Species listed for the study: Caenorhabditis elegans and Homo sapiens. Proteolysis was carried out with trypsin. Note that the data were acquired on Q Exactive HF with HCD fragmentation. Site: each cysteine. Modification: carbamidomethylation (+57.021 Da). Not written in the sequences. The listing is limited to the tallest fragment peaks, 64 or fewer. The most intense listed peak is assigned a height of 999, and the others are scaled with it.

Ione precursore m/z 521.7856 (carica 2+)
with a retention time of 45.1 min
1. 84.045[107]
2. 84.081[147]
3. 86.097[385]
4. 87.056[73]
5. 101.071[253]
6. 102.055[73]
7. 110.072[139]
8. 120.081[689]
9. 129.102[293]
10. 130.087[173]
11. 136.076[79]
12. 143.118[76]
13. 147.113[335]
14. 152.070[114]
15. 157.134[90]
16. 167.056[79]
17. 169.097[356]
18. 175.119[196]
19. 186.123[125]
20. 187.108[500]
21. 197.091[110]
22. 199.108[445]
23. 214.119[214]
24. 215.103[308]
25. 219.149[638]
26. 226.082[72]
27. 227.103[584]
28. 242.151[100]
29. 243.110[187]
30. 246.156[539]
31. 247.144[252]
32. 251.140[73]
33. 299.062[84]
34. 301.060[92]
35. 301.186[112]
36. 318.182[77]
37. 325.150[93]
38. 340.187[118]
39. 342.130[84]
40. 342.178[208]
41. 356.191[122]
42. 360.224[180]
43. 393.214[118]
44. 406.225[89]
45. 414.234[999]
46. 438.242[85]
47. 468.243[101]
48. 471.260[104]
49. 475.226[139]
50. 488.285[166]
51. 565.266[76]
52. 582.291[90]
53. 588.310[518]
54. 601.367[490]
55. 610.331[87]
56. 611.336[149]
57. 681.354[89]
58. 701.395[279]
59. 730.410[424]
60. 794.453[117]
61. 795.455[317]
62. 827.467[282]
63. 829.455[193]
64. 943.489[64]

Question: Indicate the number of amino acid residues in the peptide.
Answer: Length: 9 residues.

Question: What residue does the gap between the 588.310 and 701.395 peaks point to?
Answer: Delta = 113.085; match: leucine or isoleucine (L/I) (residue mass 113.084).

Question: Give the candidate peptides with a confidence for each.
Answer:
1) VNQILNDAR, 99%

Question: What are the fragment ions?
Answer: 175.119 y1 +R | 246.156 y2 +A | 475.226 y4 +ND | 588.310 y5 +L | 701.395 y6 +I | 829.455 y7 +Q | 943.489 y8 +N | 214.119 b2 +VN | 342.178 b3 +Q | 406.225 y7-H2O++ | 197.091 b2-NH3 | 325.150 b3-NH3 | 186.123 a2 | 356.191 internal NQI | 84.045 immonium Q-NH3 | 86.097 immonium L/I | 87.056 immonium N | 101.071 immonium Q

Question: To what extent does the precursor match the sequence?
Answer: The mass error is -0.1 ppm, as the calculated m/z is 521.7856.